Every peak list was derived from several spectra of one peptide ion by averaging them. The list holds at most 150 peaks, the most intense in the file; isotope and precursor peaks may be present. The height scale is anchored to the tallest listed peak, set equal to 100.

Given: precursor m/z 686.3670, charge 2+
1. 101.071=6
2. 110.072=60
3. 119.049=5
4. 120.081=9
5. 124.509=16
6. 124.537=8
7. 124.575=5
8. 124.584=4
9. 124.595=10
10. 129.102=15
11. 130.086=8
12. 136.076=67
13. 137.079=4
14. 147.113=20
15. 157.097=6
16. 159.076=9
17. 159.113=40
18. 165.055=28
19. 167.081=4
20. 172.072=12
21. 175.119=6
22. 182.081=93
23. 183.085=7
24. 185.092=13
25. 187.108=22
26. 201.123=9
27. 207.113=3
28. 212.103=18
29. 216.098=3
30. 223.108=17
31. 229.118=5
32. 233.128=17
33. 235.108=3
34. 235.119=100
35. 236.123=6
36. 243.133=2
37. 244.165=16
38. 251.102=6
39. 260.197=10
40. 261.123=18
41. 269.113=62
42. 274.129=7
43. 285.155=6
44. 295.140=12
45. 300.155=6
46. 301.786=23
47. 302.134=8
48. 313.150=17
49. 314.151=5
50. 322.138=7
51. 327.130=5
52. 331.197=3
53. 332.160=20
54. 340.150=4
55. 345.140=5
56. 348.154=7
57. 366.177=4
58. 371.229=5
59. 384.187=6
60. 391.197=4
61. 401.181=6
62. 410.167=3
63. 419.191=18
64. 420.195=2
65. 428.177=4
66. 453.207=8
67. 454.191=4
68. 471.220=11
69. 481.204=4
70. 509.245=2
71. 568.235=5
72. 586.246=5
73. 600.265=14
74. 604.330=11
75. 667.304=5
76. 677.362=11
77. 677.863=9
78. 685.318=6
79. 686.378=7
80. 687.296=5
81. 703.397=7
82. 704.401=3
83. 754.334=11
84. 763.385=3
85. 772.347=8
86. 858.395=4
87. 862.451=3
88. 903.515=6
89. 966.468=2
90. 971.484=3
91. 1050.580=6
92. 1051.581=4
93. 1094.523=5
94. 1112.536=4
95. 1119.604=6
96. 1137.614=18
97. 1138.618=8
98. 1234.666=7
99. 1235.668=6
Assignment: HPSFTVVSEQIK [99%]
PTMs: none
Chemical formula: C62H98N16O19
Calculated monoisotopic mass: 1370.7194 Da
Intensity explained: 33%
From protein: Multifunctional conjugation protein TraI (traI, P14565)
Location: 830-841
Peak annotations: 101.071 imm(Q); 110.072 imm(H); 120.081 imm(F); 129.102 y1-18; 130.086 y1-17; 147.113 y1; 235.119 b2; 236.123 b2 iso1; 260.197 y2; 314.151 internal PSF-18; 327.130 internal SEQ-18; 332.160 internal PSF; 345.140 internal SEQ; 371.229 y3-17; 604.330 y5; 677.362 precursor-18^2; 677.863 precursor-18^2 iso1; 703.397 y6; 704.401 y6 iso1; 903.515 y8; 966.468 b9-18; 1050.580 y9; 1051.581 y9 iso1; 1094.523 b10-18; 1112.536 b10; 1119.604 y10-18; 1137.614 y10; 1138.618 y10 iso1; 1234.666 y11; 1235.668 y11 iso1

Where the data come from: The specimen is from Escherichia coli. Method used for fragmentation: HCD.